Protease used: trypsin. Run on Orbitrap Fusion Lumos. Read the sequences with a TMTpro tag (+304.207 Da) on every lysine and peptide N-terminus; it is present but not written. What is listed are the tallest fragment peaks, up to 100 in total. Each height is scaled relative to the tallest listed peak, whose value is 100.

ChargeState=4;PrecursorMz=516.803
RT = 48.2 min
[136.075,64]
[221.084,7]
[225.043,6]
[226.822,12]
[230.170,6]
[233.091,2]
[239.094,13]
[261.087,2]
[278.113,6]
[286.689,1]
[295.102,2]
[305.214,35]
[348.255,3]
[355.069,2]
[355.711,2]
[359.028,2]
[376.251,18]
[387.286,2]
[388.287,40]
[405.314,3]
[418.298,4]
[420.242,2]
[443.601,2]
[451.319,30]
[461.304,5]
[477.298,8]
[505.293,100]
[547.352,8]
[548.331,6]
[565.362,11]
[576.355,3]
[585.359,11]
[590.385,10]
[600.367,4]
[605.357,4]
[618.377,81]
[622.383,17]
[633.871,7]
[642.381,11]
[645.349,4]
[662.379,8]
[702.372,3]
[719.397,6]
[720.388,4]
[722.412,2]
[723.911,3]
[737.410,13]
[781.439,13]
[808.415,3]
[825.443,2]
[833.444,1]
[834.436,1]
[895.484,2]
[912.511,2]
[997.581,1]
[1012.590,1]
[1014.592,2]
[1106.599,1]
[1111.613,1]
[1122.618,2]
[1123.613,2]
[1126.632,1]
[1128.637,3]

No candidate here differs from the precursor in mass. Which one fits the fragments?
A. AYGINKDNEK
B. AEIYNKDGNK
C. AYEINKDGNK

Option B, AEIYNKDGNK.

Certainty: 99%
Fragment ions: [(136.075, "imm Y"), (278.113, "int YN"), (305.214, "tag ion"), (348.255, "a1"), (376.251, "b1"), (451.319, "y1"), (477.298, "a2"), (505.293, "b2"), (547.352, "y2-H2O"), (548.331, "y2-NH3"), (565.362, "y2"), (576.355, "y5-H2O 2+"), (585.359, "y5 2+"), (590.385, "a3"), (600.367, "b3-H2O"), (605.357, "y3-NH3"), (618.377, "b3"), (622.383, "y3"), (633.871, "y6-NH3 2+"), (642.381, "y6 2+"), (662.379, "int NKD"), (719.397, "y4-H2O"), (720.388, "y4-NH3"), (723.911, "y7 2+"), (737.410, "y4"), (781.439, "b4"), (825.443, "int YNKD"), (895.484, "b5")]